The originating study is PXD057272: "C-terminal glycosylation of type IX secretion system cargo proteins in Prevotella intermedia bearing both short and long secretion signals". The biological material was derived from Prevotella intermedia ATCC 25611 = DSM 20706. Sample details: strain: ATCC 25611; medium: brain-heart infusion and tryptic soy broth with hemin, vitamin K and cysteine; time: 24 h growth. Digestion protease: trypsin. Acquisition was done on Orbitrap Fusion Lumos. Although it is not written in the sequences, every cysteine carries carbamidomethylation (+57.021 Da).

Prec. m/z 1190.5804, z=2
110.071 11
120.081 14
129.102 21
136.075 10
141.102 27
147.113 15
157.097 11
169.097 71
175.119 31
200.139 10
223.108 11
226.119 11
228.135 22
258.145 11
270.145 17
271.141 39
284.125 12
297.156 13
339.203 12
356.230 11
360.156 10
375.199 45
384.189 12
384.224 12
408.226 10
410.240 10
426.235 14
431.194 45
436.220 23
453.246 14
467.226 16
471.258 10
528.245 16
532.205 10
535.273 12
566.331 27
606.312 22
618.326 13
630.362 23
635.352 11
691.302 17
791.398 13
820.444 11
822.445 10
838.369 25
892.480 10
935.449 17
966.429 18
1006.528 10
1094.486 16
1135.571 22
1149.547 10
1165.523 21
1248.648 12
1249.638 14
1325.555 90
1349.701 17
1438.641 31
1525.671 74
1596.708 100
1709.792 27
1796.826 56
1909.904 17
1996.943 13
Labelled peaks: 120.081 imm. F | 129.102 a(2) | 157.097 b(2) | 175.119 y(1) | 200.139 internal NL-CO | 228.135 internal NL | 271.141 b(3) | 356.230 a(4) | 375.199 y(3) | 384.224 b(4) | 453.246 b(5)-H2O | 471.258 b(5) | 566.331 b(6)-H2O | 691.302 y(6) | 838.369 y(7) | 966.429 y(8) | 1094.486 y(9) | 1165.523 y(10) | 1325.555 y(11) | 1438.641 y(12) | 1525.671 y(13) | 1596.708 y(14) | 1709.792 y(15) | 1796.826 y(16) | 1909.904 y(17) | 1996.943 y(18)
Putative peptide: GVNLSLSIASICAQQFSNDAER
Match confidence: 0.99
Runners-up: none in contention
Molecular formula: C99H162N30O36S; Intensity explained: 56%; Cleavages seen: 17 of 21; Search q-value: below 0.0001; From protein: Phosphoglycerate kinase (pgk, A0A2D3L615); Observed mass: 2379.146 Da; Residues whose order the peaks leave open: G1-V2, S17-D19, A20-E21